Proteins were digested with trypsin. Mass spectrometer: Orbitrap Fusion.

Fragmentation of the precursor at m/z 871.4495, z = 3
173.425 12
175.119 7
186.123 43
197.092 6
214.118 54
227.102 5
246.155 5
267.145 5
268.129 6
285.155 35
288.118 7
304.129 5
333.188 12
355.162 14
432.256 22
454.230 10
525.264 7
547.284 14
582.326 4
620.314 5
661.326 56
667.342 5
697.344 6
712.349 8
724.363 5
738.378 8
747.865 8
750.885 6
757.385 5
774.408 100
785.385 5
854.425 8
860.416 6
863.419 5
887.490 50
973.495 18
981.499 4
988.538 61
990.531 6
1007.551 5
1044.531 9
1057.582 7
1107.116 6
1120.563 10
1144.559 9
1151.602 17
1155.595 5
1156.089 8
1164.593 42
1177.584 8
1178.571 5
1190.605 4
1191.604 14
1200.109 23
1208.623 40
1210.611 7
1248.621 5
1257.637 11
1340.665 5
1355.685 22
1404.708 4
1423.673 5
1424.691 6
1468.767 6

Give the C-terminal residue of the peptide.
Arginine, symbol R.

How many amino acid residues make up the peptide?
23 residues.

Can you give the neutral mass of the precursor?
2611.327 Da, where the mass equals 3 times (m/z − 1.00728).

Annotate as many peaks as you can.
mz,ion
175.119,y1+
186.123,a2+
197.092,b2-NH3+
214.118,b2+
227.102,internal PE
246.155,y2+
267.145,b3-H2O+
268.129,b3-NH3+
285.155,b3+
333.188,y3+
355.162,internal PEQ
432.256,y4+
454.230,internal PEQV
547.284,y5+
582.326,internal PEQVK
620.314,b11-H2O++
661.326,y6+
738.378,b7+
757.385,y7-NH3+
774.408,y7+
854.425,b15-H2O++
863.419,b15++
887.490,y8+
981.499,b9+
988.538,y9+
1144.559,b10+
1151.602,y10+
1155.595,y20-H2O++
1156.089,y20-NH3++
1164.593,y20++
1190.605,y11-H2O+
1191.604,y11-NH3+
1200.109,y21++
1208.623,y11+
1210.611,b22-H2O++
1257.637,b11+
1355.685,y12+
1404.708,b12+
1468.767,y13+

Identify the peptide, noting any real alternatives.
NVAPEQVKDYLFGYTIINDVSAR
Probability correct: 99%

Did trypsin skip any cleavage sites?
After K8; 1 in total.